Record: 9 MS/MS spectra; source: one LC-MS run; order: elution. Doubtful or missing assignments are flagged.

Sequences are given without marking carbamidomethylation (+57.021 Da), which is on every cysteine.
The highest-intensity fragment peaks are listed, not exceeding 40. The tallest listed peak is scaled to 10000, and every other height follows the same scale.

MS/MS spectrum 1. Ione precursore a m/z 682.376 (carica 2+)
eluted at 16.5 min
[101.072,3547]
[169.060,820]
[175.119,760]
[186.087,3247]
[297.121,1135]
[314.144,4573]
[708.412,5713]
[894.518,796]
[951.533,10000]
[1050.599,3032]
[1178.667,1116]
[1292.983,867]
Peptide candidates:
1. GQQVGSVPVHSLR [99%]
PTMs: none
Elemental formula: C58H98N20O18
Matched intensity: 98%
Bonds covered: 6 of 12
Precursor neutral mass: 1362.737 Da
Order not shown by the fragments: G1-Q2, S6-V7, P8-L12
Marked peaks:
951.53,y9
708.41,y6
314.14,b3
101.07,imm(Q)
186.09,b2
1050.60,y10
297.12,b3-NH3
1178.67,y11
169.06,b2-NH3
894.52,y8
175.12,y1

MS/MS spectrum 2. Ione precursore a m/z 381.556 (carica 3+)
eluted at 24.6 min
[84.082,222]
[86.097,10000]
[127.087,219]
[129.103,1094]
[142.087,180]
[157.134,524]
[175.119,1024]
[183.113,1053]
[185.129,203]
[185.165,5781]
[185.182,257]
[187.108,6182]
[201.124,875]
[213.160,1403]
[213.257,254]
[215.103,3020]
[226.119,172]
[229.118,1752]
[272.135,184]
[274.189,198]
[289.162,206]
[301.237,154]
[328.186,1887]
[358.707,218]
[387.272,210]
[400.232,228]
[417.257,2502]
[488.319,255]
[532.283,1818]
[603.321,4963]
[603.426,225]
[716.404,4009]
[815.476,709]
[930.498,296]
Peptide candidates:
1. VLDVLADKNR [99%]
PTMs: none
Elemental formula: C49H87N15O16
Matched intensity: 92%
Bonds covered: 8 of 9
Precursor neutral mass: 1141.646 Da
Order not shown by the fragments: V1-L2
Marked peaks:
86.10,imm(L/I)
187.11,DV-CO internal
185.17,a2
603.32,y5
716.40,y6
215.10,DV internal
417.26,y3
328.19,b3
532.28,y4
229.12,LD internal
213.16,b2
175.12,y1
201.12,LD-CO internal
815.48,y7
157.13,LA-CO internal
930.50,y8
400.23,y3-NH3
84.08,imm(K-NH3)
358.71,y6²⁺
289.16,y2
185.13,LA internal
272.14,y2-NH3

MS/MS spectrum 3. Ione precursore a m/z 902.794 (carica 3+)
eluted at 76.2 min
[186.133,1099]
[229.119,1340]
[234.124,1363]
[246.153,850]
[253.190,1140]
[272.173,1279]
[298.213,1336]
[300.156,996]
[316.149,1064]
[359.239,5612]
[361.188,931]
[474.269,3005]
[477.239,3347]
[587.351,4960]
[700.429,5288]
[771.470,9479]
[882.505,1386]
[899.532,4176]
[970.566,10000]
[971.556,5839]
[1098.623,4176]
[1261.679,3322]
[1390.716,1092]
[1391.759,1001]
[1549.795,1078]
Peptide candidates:
1. AILDSYTKEHSAEYQAQALIDLAR [99%]
PTMs: none
Elemental formula: C119H188N32O40
Matched intensity: 77%
Bonds covered: 12 of 23
Precursor neutral mass: 2705.360 Da
Order not shown by the fragments: A1-L3, D4-A12, A23-R24
Marked peaks:
970.57,y9
771.47,y7
359.24,y3
700.43,y6
587.35,y5
899.53,y8
1098.62,y10
1261.68,y11
474.27,y4
882.51,y8-NH3
229.12,LD internal
298.21,b3
1390.72,y12
316.15,LDS internal
300.16,DLA internal
246.15,y2

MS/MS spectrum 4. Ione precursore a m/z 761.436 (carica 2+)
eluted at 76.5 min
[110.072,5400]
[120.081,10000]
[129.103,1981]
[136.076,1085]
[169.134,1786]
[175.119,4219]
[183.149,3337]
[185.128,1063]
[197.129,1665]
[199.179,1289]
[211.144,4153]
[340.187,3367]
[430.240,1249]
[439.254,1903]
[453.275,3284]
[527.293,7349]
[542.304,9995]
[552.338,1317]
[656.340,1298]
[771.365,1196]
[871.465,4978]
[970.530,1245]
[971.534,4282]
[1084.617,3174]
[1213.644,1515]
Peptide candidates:
1. VPLELVTIDPAAQR [90%]
PTMs: none
Elemental formula: C68H116N18O21
Matched intensity: 37%
Bonds covered: 6 of 13
Precursor neutral mass: 1520.857 Da
Order not shown by the fragments: V1-P2, L3-E4, T7-D9, P10-Q13
Marked peaks:
542.30,y5
871.47,y8
175.12,y1
340.19,PLE internal
439.25,b4
169.13,a2
197.13,b2
552.34,b5
970.53,y9

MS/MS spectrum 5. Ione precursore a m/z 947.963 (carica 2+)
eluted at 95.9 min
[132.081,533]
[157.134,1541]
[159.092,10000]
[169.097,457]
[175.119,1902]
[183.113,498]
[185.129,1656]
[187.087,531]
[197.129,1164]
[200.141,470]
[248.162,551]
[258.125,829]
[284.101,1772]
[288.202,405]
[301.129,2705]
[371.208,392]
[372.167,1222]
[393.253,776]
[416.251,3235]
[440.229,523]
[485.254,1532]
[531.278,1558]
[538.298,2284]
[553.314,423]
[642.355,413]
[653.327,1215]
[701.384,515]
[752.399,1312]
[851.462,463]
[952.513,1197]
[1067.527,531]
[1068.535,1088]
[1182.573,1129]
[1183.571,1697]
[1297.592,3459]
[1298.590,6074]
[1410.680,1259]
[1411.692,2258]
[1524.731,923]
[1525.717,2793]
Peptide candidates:
1. IAWNIDDDTVVDSYLR [99%]
PTMs: none
Elemental formula: C84H127N21O29
Matched intensity: 57%
Bonds covered: 13 of 15
Precursor neutral mass: 1893.911 Da
Order not shown by the fragments: I1-A2, S13-Y14
Marked peaks:
159.09,imm(W)
1297.59,y11
301.13,WN internal
538.30,y4
175.12,y1
185.13,b2
157.13,a2
485.25,b4
752.40,y6
1410.68,y12
372.17,AWN internal
653.33,y5
952.51,y8
1182.57,y10
1524.73,y13
258.13,AW internal
1067.53,y9
851.46,y7
288.20,y2
371.21,b3

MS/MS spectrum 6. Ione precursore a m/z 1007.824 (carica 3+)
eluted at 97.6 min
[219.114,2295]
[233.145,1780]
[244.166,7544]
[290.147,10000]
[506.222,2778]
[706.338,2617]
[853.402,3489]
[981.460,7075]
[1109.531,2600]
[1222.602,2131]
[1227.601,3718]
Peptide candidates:
1. TTFDGAIAPGPKDWDINLQQFSITDDR [90%]
PTMs: none
Elemental formula: C134H201N35O45
Matched intensity: 61%
Bonds covered: 6 of 26
Precursor neutral mass: 3020.450 Da
Order not shown by the fragments: T1-I7, A8-N17, L18-Q19, F21-I23, T24-D25, D26-R27
Marked peaks:
290.15,y2
981.46,y8
853.40,y7
506.22,y4
706.34,b7
1222.60,y10

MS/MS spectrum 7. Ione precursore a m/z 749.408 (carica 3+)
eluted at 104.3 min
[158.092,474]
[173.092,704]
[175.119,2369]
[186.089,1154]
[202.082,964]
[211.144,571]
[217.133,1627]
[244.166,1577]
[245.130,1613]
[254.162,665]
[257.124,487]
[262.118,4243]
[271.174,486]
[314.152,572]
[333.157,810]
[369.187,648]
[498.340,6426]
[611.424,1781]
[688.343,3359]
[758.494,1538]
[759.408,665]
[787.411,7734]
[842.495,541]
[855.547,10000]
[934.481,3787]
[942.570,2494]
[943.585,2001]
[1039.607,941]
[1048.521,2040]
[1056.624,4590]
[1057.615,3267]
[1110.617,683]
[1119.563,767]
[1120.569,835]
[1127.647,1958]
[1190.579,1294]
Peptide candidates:
1. RPDATFVFNAANSPFLPLLR [99%]
PTMs: none
Elemental formula: C105H160N28O27
Matched intensity: 86%
Bonds covered: 14 of 19
Precursor neutral mass: 2245.202 Da
Order not shown by the fragments: R1-P2, A4-F6, P17-L19
Marked peaks:
855.55,y7
787.41,b7
498.34,y4
1056.62,y9
262.12,FN internal
934.48,b8
688.34,b6
942.57,y8
175.12,y1
1048.52,b9
1127.65,y10
611.42,y5
217.13,PF-CO internal
245.13,PF internal
758.49,y6
186.09,NA internal
202.08,NS internal
1039.61,y9-NH3
1120.57,b10 isotope
333.16,FNA internal
1119.56,b10
173.09,AT internal
254.16,b2
369.19,b3
211.14,LP internal
257.12,NAA internal
271.17,y2-NH3
158.09,y1-NH3

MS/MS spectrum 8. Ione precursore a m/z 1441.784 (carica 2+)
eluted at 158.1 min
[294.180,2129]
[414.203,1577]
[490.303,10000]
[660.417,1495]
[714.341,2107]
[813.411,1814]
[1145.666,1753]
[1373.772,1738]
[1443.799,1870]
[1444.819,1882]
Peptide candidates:
1. AGDVATQAVVDEGLIAEVLAQATGIPVFK [90%]
PTMs: none
Elemental formula: C129H212N32O42
Matched intensity: 80%
Bonds covered: 7 of 28
Precursor neutral mass: 2881.553 Da
Order not shown by the fragments: A1-A5, T6-A8, V10-I15, A16-T23, G24-I25, P26-V27, F28-K29
Marked peaks:
490.30,y4
294.18,y2
714.34,b8
1443.80,y14
813.41,b9
414.20,b5
660.42,y6

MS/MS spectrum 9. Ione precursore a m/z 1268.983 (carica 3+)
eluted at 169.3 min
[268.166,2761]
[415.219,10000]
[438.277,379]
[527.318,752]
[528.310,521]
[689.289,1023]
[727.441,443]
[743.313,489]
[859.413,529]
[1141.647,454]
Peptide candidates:
1. MNETAAAAVAGTATVADIFTTAQDTAVASLKDLGLPVAE [60%]
Precursor neutral mass: 3803.927 Da
Marked peaks:
415.22,y4
268.17,GLP internal
689.29,b7
859.41,b9
528.31,y5
743.31,b8-NH3
1141.65,y11

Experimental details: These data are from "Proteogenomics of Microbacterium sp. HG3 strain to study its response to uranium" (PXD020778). Biological source: Microbacterium sp. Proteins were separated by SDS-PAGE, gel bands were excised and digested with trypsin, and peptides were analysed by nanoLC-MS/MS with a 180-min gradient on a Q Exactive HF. Experimental condition: strain: HG3. Proteins were subjected to digestion with trypsin. Note that the instrument was Q Exactive HF.